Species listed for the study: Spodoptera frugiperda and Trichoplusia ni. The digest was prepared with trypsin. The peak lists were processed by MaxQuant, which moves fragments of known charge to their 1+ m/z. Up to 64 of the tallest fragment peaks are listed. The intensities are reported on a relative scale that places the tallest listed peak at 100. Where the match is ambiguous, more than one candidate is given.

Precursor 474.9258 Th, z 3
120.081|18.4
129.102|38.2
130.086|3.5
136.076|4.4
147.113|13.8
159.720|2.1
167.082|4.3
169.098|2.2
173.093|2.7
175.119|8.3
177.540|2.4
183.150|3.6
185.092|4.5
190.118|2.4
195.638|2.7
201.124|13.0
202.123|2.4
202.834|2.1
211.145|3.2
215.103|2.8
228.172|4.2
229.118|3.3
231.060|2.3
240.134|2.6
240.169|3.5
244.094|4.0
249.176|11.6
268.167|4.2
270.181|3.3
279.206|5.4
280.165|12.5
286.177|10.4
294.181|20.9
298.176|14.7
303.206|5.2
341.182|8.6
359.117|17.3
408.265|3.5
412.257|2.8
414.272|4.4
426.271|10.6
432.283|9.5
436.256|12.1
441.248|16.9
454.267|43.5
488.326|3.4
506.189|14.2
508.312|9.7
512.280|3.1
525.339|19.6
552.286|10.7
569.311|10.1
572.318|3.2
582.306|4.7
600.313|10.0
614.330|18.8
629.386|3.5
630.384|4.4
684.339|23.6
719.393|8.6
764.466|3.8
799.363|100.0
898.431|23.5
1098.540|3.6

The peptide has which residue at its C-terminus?
K = lysine.

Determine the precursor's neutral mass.
1421.756 Da; that is (m/z − 1.00728) times 3.

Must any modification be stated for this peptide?
No modification to report.

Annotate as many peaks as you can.
147.113 (y1+), 294.181 (y2+), 441.248 (y3+), 569.311 (y4+), 684.339 (y5+), 799.363 (y6+), 898.431 (y7+), 1098.540 (y9+), 228.172 (b2+), 412.257 (b4+), 525.339 (b5+), 129.102 (y1-H2O+), 130.086 (y1-NH3+), 552.286 (y4-NH3+), 211.145 (b2-NH3+), 508.312 (b5-NH3+), 167.082 (PS-H2O internal), 185.092 (PS internal), 201.124 (SI internal), 215.103 (VD internal), 231.060 (DD internal), 244.094 (DQ internal), 280.165 (PSI-H2O internal), 298.176 (PSI internal), 359.117 (DDQ internal), 426.271 (KPSI internal), 506.189 (DDQF internal), 120.081 (imm. F)

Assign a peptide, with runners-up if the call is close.
VKPSIVDDQFFK
Probability correct: 99%

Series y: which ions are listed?
y1, y2, y3, y4, y5, y6, y7 and y9.

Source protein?
U3 small nucleolar ribonucleoprotein protein MPP10 (LOC113498109, A0A7E5VZR3, Trichoplusia ni), residues 160 to 171.